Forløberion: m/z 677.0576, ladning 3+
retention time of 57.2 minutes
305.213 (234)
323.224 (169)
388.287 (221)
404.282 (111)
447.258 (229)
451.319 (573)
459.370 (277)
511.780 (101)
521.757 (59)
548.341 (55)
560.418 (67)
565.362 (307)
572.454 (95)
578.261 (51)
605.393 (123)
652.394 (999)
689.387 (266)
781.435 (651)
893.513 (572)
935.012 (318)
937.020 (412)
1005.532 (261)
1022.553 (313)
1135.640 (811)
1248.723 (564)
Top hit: (+304.21)-VRFADEILESNK(+304.21)
Confidence: confident, 99%
Close rivals: none found
Mods: a TMTpro tag on the N-terminus and a TMTpro tag on K12
Formula: C78[13C]14H151N19[15N]4O27
Calculated monoisotopic mass: 2028.1501 Da
Precursor error: +0.4 ppm
Matched intensity: 76%
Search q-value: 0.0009
From protein: E3 ubiquitin-protein ligase listerin (LTN1, O94822)
Protein's organism: Homo sapiens
Ion assignments:
305.213  cleaved tag
404.282  b1
447.258  b5²⁺
451.319  y1
511.780  b6²⁺
565.362  y2
652.394  y3
689.387  b9²⁺
781.435  y4
893.513  b5
1005.532  b6-NH3
1022.553  b6
1135.640  b7
1248.723  b8

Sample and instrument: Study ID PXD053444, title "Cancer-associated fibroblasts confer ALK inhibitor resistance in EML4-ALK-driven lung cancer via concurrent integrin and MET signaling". Sample species: Homo sapiens. Sample details: run type: fraction series; extract: whole proteome (no phospho-enrichment); tmt channels: vehicle (DMSO) or ALK inhibitor (AL1), monoculture or coculture with fibroblasts, 4 replicates each; fraction: 16. Digested with trypsin. The peptides were measured on Q Exactive.